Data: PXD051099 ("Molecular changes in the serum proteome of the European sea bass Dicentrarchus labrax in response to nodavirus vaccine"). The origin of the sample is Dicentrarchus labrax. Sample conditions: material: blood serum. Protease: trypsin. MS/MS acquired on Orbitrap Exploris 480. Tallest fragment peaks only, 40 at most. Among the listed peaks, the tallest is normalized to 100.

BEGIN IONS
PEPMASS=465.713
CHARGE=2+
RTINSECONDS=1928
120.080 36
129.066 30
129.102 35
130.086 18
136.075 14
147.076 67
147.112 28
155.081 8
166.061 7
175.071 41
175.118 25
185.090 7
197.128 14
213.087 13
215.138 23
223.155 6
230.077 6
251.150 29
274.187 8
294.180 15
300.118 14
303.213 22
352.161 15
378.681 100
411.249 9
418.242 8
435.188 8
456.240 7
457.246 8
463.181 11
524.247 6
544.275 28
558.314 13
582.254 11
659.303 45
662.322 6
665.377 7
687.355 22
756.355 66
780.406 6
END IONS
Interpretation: SSPDSYFK (very high, 99%)
Modifications: none | Formula: C42H59N9O15 | Calculated monoisotopic mass: 929.4131 Da | Intensity explained: 65% | Bonds covered: 6 of 7 | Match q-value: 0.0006 | Observed mass: 929.411 Da | Residues whose order the peaks leave open: none
Annotation:
- 378.681: y6++
- 147.076: a2
- 756.355: y6
- 659.303: y5
- 175.071: b2
- 120.080: immonium F
- 129.102: y1-H2O
- 544.275: y4
- 147.112: y1
- 130.086: y1-NH3
- 294.180: y2
- 136.075: immonium Y
- 300.118: int. SPD
- 213.087: int. PD
- 463.181: int. PDSY
- 457.246: y3
- 185.090: int. SP